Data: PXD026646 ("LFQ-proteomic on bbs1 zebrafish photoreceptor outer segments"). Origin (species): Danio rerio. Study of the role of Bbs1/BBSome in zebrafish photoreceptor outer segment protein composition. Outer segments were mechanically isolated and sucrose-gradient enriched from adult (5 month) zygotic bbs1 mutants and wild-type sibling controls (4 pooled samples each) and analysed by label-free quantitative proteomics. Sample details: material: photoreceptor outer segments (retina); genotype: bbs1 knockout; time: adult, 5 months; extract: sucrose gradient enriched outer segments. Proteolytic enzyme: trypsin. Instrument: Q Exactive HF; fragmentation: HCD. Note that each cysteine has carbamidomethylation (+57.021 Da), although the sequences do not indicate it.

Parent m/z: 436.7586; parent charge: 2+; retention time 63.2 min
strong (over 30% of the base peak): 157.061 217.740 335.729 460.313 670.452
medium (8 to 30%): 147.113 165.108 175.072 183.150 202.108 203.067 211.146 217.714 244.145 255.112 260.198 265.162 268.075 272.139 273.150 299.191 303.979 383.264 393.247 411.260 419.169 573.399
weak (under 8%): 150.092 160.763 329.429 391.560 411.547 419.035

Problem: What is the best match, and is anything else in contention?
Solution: SDPISLLK (99%)

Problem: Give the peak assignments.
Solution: y1 147.113, a2 175.072, int(PI-CO) 183.150, b2 203.067, int(PI) 211.146, y2 260.198, y6++ 335.729, y7++ 393.247, int(PISL) 411.260, y4 460.313, y5 573.399, y6 670.452

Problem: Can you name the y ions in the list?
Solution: y1, y2, y4, y5, y6 and y7.